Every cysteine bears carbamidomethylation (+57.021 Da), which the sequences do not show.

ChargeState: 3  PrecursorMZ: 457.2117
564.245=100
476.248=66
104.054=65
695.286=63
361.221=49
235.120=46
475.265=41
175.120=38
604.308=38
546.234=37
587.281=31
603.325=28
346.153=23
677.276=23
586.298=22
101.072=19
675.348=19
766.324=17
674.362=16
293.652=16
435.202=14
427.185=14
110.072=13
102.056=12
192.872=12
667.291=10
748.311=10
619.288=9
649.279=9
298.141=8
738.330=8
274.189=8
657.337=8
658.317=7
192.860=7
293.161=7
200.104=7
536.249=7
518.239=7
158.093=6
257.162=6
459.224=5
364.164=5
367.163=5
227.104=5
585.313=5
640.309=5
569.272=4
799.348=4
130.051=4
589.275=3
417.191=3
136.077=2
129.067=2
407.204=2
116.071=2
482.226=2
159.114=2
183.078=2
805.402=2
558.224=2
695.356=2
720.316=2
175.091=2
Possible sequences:
1. HPEAEMAQN(+0.98)SVR (0.95)
Modifications: deamidation on N9
Molecular formula: C55H88N18O21S
Monoisotopic mass: 1368.6092 Da
Precursor error: +3.0 ppm
Cleavages seen: 10 of 11
Protein match: Junction plakoglobin (JUP, P14923)
Order not shown by the fragments: H1-P2
Fragment assignments:
564.245=100 "b5"
476.248=66 "y4"
104.054=65 "Imm-M"
695.286=63 "b6"
361.221=49 "y3"
235.120=46 "b2"
475.265=41 "unassigned"
175.120=38 "y1"
604.308=38 "y5"
546.234=37 "b5-18"
587.281=31 "y5-17"
603.325=28 "unassigned"
346.153=23 "b3-18"
677.276=23 "b6-18"
586.298=22 "y5-18"
101.072=19 "Imm-Q"
675.348=19 "y6"
766.324=17 "b7"
674.362=16 "unassigned"
293.652=16 "y5-18(2+)"
435.202=14 "b4"
427.185=14 "internal PEAE"
110.072=13 "Imm-H"
102.056=12 "Imm-E"
192.872=12 "unassigned"
667.291=10 "a6"
748.311=10 "b7-18"
619.288=9 "unassigned"
649.279=9 "unassigned"
298.141=8 "internal PEA"
738.330=8 "a7"
274.189=8 "y2"
657.337=8 "y6-18"
658.317=7 "y6-17"
192.860=7 "unassigned"
293.161=7 "unassigned"
200.104=7 "internal AQ"
536.249=7 "a5"
518.239=7 "unassigned"
158.093=6 "y1-17"
257.162=6 "y2-17"
459.224=5 "y4-17"
364.164=5 "b3"
367.163=5 "unassigned"
227.104=5 "internal PE"
585.313=5 "unassigned"
640.309=5 "unassigned"
569.272=4 "unassigned"
799.348=4 "unassigned"
130.051=4 "unassigned"
589.275=3 "unassigned"
417.191=3 "b4-18"
136.077=2 "unassigned"
129.067=2 "unassigned"
407.204=2 "a4"
116.071=2 "unassigned"
482.226=2 "unassigned"
159.114=2 "unassigned"
183.078=2 "unassigned"
805.402=2 "unassigned"
558.224=2 "internal PEAEM"
695.356=2 "unassigned"
720.316=2 "unassigned"
175.091=2 "unassigned"

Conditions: Organism of origin: Homo sapiens. Sample details: material: saliva; clinical group: healthy. Proteins were digested with trypsin. For these spectra the fragmentation method was HCD.